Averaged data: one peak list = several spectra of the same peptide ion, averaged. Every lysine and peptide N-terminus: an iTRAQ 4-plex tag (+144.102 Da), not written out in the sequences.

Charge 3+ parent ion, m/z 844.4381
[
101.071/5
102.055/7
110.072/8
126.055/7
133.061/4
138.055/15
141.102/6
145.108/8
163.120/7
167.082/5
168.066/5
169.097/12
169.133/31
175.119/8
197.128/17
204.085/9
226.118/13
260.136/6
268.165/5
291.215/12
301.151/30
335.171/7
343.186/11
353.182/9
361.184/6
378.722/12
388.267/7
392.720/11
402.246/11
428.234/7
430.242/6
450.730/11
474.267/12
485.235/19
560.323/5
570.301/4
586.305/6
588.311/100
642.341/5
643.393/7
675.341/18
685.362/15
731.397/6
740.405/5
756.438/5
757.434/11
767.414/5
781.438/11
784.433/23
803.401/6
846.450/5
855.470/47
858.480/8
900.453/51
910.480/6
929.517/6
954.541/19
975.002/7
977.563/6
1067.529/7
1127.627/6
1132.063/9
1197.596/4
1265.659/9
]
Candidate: DTLNPVAVPVSS(+79.97)PTATKPSPAN
P(correct): 0.80
Could also be: DTLNPVAVPVS(+79.97)SPTATKPSPAN (confidence 0.20)
Same sequence; the site is what is uncertain.
From protein: La-related protein 4 (Larp4, Q8BWW4)
Marked peaks, assuming the first: 133.06 is y1, 301.15 is y3, 485.24 is y5, 757.43 is y6, 858.48 is y7, 929.52 is y8, 1127.63 is y10, 260.14 is b1, 361.18 is b2, 474.27 is b3, 588.31 is b4, 685.36 is b5, 784.43 is b6, 855.47 is b7, 954.54 is b8, 740.41 is y6-NH3, 642.34 is y12-H3PO4(2+), 570.30 is b4-H2O, 560.32 is a4, 756.44 is a6, 141.10 is PA-CO internal, 169.10 is PA internal, 169.13 is PV-CO internal, 197.13 is PV internal, 268.17 is PVA internal, 353.18 is PSPA internal, 643.39 is PTATK internal, 145.11 is whole tag

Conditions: The material is from Mus musculus. The peptide ions were fragmented by HCD.